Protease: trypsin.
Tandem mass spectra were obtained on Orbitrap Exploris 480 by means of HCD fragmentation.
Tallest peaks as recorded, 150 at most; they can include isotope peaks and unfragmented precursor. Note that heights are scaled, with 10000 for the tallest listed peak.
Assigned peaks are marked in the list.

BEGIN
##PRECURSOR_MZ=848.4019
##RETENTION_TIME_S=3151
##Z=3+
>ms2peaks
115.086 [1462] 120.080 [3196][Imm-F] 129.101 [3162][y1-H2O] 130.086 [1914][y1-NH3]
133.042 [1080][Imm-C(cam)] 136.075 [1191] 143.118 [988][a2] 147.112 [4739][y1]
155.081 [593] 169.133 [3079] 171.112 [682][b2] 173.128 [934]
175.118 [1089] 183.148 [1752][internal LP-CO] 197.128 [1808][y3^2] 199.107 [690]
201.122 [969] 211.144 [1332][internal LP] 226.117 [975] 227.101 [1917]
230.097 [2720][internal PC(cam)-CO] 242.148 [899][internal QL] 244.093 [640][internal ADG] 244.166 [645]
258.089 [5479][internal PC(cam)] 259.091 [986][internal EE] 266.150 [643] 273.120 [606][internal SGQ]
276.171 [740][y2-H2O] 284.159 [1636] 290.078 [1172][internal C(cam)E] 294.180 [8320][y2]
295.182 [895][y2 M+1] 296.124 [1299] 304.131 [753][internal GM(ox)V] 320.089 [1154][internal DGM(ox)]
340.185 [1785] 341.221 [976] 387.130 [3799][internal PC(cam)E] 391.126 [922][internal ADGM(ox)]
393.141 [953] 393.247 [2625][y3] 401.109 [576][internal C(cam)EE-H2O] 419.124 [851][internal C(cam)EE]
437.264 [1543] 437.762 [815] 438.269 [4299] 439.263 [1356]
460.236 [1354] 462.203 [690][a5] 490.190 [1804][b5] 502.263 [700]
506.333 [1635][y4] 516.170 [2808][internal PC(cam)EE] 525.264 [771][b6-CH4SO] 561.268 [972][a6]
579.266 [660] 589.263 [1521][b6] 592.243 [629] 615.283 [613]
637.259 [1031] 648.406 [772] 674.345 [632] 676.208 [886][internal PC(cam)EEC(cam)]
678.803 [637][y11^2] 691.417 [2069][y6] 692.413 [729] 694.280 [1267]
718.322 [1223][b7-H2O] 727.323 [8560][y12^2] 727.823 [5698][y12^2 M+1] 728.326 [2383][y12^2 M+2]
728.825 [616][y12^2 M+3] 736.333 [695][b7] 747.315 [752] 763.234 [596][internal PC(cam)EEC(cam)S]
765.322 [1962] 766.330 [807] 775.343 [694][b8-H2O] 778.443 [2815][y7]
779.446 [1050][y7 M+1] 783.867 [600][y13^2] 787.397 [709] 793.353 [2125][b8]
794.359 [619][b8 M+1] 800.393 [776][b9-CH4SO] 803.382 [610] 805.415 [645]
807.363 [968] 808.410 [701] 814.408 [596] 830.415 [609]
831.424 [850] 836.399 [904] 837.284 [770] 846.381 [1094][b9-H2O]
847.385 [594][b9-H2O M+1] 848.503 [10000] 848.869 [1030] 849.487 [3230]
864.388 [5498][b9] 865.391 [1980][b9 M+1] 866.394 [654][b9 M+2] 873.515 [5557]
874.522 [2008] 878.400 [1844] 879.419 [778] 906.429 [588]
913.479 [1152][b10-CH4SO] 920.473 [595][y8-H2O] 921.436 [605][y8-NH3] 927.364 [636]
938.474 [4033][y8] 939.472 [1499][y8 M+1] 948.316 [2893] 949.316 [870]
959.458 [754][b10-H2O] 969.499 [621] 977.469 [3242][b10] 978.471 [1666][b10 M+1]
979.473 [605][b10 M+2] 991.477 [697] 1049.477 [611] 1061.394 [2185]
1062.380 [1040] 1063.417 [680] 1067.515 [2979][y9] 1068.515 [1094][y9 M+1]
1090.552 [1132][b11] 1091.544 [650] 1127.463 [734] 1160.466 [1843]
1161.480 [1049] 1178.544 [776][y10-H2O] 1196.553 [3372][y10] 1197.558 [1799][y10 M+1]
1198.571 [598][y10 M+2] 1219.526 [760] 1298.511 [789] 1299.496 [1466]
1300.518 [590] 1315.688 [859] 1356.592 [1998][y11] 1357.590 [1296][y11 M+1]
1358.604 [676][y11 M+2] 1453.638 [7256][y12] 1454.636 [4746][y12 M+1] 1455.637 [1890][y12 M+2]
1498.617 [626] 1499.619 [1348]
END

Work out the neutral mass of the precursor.
2542.184 Da = 3 × (m/z − 1.00728).

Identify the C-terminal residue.
Lysine, written K.

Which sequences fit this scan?
VADGM(ox)VFGALLPC(cam)EEC(cam)SGQLVFK, probability 0.99

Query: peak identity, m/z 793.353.
At m/z 793.353 the ion is b8, which denotes the first 8 residues (VADGMVFG), charge 1+.

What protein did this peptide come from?
Poly [ADP-ribose] polymerase 1 (PARP1, P09874), residues 283 to 305.

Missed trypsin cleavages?
Count: 0.

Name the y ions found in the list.
y1, y2, y3, y4, y6, y7, y8, y9, y10, y11, y12 and y13.